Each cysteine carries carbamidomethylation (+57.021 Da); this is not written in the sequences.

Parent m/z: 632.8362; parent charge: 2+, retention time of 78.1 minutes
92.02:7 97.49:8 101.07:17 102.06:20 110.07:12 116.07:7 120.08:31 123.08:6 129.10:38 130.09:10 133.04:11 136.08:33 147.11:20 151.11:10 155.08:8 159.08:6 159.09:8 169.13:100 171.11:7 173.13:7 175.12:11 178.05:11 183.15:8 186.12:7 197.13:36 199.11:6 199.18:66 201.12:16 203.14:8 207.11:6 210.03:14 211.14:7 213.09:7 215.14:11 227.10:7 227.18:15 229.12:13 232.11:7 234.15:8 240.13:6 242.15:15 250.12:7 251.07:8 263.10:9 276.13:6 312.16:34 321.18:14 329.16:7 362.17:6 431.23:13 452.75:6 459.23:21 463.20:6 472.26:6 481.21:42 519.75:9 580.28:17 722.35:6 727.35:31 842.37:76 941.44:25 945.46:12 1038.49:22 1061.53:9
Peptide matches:
1. ILPVDFVCSSK, probability 99%
Error: +3.6 ppm | Bond coverage: 9 of 10 | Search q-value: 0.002 | Measured neutral mass: 1263.658 Da
Fragment matches:
120.08  immonium F
129.10  y1-H2O
130.09  y1-NH3
133.04  immonium C(cam)
147.11  y1
199.18  a2
227.18  b2
234.15  y2
312.16  internal PVD
321.18  y3
362.17  internal VDF
459.23  internal PVDF
463.20  y4-H2O
481.21  y4
519.75  y9^2+
580.28  y5
727.35  y6
842.37  y7
941.44  y8
1038.49  y9

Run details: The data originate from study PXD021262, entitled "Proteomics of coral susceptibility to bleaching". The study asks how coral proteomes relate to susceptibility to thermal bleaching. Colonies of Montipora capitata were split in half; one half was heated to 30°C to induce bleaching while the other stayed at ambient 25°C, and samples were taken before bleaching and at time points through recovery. Conditions of this sample: organism: Montipora capitata; material: coral tissue and skeletal matrix. The enzyme used for digestion was trypsin. Spectra were recorded on Q Exactive using HCD fragmentation.